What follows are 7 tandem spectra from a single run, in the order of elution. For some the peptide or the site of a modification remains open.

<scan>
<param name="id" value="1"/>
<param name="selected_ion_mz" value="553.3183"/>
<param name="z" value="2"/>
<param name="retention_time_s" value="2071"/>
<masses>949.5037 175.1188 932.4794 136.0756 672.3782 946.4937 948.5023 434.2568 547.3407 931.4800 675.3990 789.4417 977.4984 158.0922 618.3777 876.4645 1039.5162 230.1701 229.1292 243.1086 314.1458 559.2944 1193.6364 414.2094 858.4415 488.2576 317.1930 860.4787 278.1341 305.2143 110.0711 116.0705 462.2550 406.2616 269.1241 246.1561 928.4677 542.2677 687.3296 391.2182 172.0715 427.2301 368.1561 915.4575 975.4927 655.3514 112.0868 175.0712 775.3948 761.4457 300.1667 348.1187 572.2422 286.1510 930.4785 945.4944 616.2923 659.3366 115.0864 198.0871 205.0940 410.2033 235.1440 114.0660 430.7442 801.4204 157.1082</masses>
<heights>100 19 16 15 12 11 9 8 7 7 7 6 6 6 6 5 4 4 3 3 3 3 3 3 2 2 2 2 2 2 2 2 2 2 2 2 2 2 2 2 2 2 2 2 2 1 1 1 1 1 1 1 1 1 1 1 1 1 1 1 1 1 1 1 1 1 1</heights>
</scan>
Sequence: [TMTpro]-ELAGNAAR
Probability: 99%
Labelled peaks:
y1	175.12
y2	246.16
y3	317.19
y5	488.26
y6	559.29
y7	672.38
b1	434.26
b2	547.34
b3	618.38
b4	675.40
b5	789.44
b6	860.48
y1-18	157.11
y1-17	158.09
y2-17	229.13
y3-17	300.17
y4-17	414.21
y6-17	542.27
y7-17	655.35
a1	406.26
a5	761.45
internal-AGN	243.11
internal-AGNA	314.15
imm. R-17	112.09
intact tag	305.21

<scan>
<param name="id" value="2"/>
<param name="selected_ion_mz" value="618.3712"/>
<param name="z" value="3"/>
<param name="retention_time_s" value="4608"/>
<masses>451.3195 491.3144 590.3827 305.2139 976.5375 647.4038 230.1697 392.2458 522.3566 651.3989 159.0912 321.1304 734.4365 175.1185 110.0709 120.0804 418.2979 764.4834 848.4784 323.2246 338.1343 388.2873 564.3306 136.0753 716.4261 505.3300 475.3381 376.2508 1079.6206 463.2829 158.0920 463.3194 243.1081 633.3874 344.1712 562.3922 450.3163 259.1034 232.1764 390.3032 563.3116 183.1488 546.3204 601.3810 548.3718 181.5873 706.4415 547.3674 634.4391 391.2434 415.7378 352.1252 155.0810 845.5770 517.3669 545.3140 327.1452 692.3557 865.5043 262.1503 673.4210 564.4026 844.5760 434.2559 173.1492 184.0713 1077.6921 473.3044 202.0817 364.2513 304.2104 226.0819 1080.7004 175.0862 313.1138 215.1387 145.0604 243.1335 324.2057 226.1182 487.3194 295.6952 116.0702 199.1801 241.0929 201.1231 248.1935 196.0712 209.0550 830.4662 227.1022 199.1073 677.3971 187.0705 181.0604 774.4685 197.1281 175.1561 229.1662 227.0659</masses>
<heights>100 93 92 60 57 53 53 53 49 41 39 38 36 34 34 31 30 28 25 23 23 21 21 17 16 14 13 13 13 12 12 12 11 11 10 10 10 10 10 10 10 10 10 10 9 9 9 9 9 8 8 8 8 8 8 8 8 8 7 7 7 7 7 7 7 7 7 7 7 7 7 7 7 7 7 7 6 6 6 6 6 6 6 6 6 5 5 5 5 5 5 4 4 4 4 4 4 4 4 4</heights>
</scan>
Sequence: [TMTpro]-SVVGSNQLIEAK[TMTpro]
Probability: 99%
Labelled peaks:
y1	451.32
y2	522.36
y3	651.40
y4	764.48
b1	392.25
b2	491.31
b3	590.38
b4	647.40
b5	734.44
b6	848.48
b7	976.54
y2-17	505.33
y3-18	633.39
b2-18	473.30
b5-18	716.43
b6-18	830.47
a1	364.25
a2	463.32
a3	562.39
a5	706.44
internal-GS	145.06
internal-SN-18	184.07
internal-SN	202.08
internal-IE-28	215.14
internal-GSN-18	241.09
internal-NQ	243.11
internal-IE	243.13
internal-GSN	259.10
intact tag	305.21

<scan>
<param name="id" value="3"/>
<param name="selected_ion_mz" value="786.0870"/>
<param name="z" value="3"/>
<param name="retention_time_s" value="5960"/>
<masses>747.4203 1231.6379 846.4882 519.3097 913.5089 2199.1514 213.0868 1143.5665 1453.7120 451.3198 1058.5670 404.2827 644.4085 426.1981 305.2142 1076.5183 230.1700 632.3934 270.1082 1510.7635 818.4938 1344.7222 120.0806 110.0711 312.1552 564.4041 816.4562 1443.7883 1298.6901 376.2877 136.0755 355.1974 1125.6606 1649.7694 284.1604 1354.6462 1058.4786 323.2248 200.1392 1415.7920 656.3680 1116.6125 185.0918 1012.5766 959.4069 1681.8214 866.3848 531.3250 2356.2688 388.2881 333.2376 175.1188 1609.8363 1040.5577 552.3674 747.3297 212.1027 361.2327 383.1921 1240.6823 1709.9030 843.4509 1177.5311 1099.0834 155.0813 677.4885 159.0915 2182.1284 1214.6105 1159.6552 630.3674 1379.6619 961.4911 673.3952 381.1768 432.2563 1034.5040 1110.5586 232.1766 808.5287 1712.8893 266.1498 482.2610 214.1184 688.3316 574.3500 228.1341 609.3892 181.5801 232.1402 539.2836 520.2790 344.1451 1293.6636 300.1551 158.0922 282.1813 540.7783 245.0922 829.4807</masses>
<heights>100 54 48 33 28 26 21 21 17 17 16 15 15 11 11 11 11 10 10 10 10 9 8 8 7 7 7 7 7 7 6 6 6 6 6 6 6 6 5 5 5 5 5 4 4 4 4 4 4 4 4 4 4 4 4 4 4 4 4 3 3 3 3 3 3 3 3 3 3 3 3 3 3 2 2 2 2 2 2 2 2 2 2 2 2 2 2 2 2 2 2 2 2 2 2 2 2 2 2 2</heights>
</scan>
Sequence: [TMTpro]-VDIDVPDVNIEGPDTK[TMTpro] + a sodium ion in place of a proton (+21.982 Da) (site open)
Probability: 90%
Labelled peaks:
y1	451.32
y2	552.37
y5	843.45
y9	1298.69
y11	1510.76
y12	1609.84
b1	404.28
b2	519.31
b3	632.39
b4	747.42
b5	846.49
b7	1058.57
b7-18	1040.56
a1	376.29
a5	818.49
internal-IEG	300.16
internal-DVP	312.16
internal-DID	344.15
internal-PDVN	426.20
internal-PDVNI	539.28
intact tag	305.21

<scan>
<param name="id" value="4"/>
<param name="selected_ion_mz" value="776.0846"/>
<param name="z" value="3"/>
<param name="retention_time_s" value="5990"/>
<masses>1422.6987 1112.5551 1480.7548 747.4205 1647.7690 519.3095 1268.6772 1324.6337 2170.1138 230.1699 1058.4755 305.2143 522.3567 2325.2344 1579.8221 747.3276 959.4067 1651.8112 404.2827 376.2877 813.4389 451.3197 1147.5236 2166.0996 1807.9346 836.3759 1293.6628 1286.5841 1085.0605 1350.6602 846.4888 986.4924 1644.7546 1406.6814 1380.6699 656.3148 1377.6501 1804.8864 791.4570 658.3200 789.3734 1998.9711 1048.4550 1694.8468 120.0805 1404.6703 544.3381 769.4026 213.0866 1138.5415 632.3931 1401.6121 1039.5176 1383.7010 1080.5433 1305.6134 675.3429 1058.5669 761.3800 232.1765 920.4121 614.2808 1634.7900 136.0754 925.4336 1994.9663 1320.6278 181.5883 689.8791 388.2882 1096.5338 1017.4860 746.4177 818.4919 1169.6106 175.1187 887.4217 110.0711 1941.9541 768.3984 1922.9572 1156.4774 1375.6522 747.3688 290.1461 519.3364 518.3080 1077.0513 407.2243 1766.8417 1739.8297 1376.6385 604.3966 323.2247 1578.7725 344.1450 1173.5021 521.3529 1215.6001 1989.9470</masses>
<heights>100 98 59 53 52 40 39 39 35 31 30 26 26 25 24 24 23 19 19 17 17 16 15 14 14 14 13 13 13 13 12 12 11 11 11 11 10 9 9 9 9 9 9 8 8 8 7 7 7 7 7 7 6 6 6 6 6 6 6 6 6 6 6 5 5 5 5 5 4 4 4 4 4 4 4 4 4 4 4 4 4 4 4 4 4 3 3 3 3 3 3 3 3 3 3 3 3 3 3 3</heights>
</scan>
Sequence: [TMTpro]-VDIDVPDVNIEGPDAK[TMTpro] and a sodium ion in place of a proton (+21.982 Da), position not fixed by the fragments
Probability: 90%
Labelled peaks:
y1	451.32
y2	522.36
y5	791.46
y8	1169.61
y9	1268.68
y10	1383.70
y11	1480.75
y12	1579.82
y13	1694.85
y14	1807.93
y15	1922.96
b1	404.28
b2	519.31
b3	632.39
b4	747.42
b5	846.49
b7	1058.57
b14	1804.89
a1	376.29
a3	604.40
a5	818.49
internal-DID	344.15
intact tag	305.21

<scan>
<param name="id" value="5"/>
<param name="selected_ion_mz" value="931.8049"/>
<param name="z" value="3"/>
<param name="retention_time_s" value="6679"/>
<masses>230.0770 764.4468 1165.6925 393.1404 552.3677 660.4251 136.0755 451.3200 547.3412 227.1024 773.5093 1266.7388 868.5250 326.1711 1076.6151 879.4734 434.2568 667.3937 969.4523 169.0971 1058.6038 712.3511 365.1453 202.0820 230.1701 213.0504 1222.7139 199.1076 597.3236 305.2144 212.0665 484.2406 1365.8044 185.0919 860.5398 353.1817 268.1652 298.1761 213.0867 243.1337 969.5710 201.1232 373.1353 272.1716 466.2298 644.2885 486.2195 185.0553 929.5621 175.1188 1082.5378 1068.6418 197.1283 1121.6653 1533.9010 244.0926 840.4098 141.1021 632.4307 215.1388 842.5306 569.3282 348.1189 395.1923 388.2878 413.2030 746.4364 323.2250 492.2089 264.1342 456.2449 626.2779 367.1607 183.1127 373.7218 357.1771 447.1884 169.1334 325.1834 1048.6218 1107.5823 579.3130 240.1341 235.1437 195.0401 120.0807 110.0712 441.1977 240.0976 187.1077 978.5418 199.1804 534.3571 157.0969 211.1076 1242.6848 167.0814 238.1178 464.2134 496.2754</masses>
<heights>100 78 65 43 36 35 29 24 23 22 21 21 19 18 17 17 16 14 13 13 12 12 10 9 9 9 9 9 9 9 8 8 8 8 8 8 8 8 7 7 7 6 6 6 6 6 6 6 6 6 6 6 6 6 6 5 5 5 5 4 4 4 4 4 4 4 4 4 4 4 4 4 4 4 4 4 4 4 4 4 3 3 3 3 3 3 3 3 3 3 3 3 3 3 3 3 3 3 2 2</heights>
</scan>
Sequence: DNYVPEVSALDQEIIEVDPDTK[TMTpro]
Probability: 90%
Labelled peaks:
y1	451.32
y2	552.37
y3	667.39
y4	764.45
y5	879.47
y6	978.54
y7	1107.58
b2	230.08
b3	393.14
b4	492.21
y2-18	534.36
y4-18	746.44
y4-18^2	373.72
b2-18	212.07
b2-17	213.05
a2	202.08
a3	365.15
a4	464.21
internal-VPE	326.17
internal-LDQ	357.18
internal-DQE	373.14
internal-PEVS	413.20
internal-EVDP	441.20
internal-PEVSA	484.24
internal-LDQE	486.22
internal-PEVSAL	597.32
imm. Y	136.08
intact tag	305.21

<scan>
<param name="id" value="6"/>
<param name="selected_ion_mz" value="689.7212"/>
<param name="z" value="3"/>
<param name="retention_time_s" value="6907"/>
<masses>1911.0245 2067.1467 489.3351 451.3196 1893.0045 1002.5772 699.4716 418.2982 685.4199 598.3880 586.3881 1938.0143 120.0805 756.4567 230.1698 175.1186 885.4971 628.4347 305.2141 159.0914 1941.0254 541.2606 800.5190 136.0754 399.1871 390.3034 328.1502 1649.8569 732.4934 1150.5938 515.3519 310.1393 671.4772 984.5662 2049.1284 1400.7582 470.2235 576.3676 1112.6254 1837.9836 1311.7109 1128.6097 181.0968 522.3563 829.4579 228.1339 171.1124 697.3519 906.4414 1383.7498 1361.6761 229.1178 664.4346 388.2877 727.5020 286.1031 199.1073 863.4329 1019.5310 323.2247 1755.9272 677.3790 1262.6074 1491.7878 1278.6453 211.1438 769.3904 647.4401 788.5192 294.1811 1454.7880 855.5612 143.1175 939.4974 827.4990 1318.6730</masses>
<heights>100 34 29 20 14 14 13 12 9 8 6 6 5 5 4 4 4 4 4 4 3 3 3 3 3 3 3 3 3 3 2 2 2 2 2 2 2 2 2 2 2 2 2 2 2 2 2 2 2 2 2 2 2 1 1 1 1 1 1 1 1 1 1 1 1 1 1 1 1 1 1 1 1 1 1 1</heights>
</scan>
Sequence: [TMTpro]-LASIVEQVSVLQNQGR, carrying a sodium ion in place of a proton (+21.982 Da) at an undetermined site
Probability: 40%
Other candidates: something else 60%
Labelled peaks:
y1	175.12
y10	1128.61
y13	1491.79
y15	1649.86
b1	418.30
b2	489.34
b3	576.37
b5	788.52
y11-17	1262.61
y12-17	1361.68
a1	390.30
parent	2067.15
intact tag	305.21

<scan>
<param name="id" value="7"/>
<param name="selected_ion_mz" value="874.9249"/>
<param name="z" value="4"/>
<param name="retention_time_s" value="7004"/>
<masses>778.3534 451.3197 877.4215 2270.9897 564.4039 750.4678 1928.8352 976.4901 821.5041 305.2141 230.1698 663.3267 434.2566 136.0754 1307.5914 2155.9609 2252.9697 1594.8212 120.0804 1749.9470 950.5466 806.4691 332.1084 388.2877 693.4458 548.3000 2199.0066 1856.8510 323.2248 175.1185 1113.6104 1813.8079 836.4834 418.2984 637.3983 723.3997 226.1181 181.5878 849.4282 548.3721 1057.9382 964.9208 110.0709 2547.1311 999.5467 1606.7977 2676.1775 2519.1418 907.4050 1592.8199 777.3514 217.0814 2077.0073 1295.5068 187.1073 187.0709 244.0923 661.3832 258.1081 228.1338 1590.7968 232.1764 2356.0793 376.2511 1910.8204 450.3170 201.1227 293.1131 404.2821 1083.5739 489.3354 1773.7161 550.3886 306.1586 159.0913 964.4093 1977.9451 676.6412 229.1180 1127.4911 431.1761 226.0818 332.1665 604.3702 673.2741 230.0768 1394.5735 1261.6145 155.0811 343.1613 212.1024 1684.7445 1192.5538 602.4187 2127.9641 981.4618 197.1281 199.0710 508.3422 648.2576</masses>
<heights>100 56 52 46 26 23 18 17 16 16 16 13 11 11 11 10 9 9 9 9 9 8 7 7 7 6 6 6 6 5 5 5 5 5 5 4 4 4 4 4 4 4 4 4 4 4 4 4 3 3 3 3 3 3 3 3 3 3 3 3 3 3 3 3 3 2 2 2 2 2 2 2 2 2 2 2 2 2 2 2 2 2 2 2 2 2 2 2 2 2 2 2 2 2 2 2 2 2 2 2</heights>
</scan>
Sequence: [TMTpro]-ENDDVVSEDLVQQDVQDLYEAGELK[TMTpro] + a calcium ion in place of two protons (+37.947 Da) (site open)
Probability: 90%
Labelled peaks:
y1	451.32
y2	564.40
y3	693.45
y4	750.47
y5	821.50
y6	950.55
y7	1113.61
y14	1977.95
y15	2077.01
b1	434.26
b2	548.30
b3	663.33
b4	778.35
b5	877.42
b6	976.49
b8	1192.55
b9	1307.59
b14	1928.84
b16	2155.96
b17	2270.99
b19	2547.13
b20	2676.18
b14-18	1910.82
b17-18	2252.97
a5	849.43
a16	2127.96
a19	2519.14
internal-GE	187.07
internal-VS	187.11
internal-SE-18	199.07
internal-DL-28	201.12
internal-SE	217.08
internal-VQ	228.13
internal-DL	229.12
internal-ND	230.08
internal-QD	244.09
internal-EAG	258.11
internal-YE	293.11
internal-SED	332.11
internal-VQD	343.16
internal-VSED	431.18
imm. Y	136.08
intact tag	305.21

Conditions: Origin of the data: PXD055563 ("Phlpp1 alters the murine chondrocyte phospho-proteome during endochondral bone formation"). The sample analysed here came from Mus musculus. The sample: material: chondrocytes; extract: total protein (unenriched); fraction: 07. The protease here was trypsin. The instrument used was Orbitrap Fusion Lumos.